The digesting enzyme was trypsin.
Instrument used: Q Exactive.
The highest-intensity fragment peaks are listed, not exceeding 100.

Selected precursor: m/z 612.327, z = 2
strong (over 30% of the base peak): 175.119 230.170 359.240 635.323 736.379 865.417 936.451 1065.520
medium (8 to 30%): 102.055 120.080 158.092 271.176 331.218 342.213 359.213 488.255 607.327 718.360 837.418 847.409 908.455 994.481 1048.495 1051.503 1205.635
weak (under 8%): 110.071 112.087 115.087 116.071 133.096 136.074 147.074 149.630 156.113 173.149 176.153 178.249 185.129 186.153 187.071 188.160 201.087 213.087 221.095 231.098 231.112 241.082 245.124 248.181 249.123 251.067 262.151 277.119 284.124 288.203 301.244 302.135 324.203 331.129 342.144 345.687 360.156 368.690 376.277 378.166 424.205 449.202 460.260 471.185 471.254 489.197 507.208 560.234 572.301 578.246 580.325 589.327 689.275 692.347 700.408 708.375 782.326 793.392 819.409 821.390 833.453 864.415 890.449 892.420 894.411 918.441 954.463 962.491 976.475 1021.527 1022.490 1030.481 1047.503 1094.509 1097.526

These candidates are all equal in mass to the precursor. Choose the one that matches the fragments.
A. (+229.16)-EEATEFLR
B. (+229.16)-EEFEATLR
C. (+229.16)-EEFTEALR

C - (+229.16)-EEFTEALR.

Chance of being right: 99%
Ion assignments:
* 102.055 = Imm-E
* 112.087 = Imm-R-NH3
* 120.080 = Imm-F
* 158.092 = y_1-NH3
* 175.119 = y_1
* 185.129 = int(AL)
* 201.087 = int(EA)
* 213.087 = int(TE-H2O)
* 230.170 = intact tag
* 231.098 = int(TE)
* 231.112 = int(FT-H2O)
* 249.123 = int(FT)
* 271.176 = y_2-NH3
* 277.119 = int(EF)
* 284.124 = int(TEA-H2O)
* 288.203 = y_2
* 302.135 = int(TEA)
* 331.218 = a_1
* 342.213 = y_3-NH3
* 359.213 = b_1
* 359.240 = y_3
* 360.156 = int(EFT-H2O)
* 378.166 = int(EFT)
* 449.202 = int(FTEA)
* 460.260 = a_2
* 471.254 = y_4-NH3
* 488.255 = b_2
* 507.208 = int(EFTE)
* 572.301 = y_5-NH3
* 589.327 = y_5
* 607.327 = a_3
* 635.323 = b_3
* 718.360 = b_4-H2O
* 837.418 = a_5
* 847.409 = b_5-H2O
* 865.417 = b_5
* 908.455 = a_6
* 918.441 = b_6-H2O
* 936.451 = b_6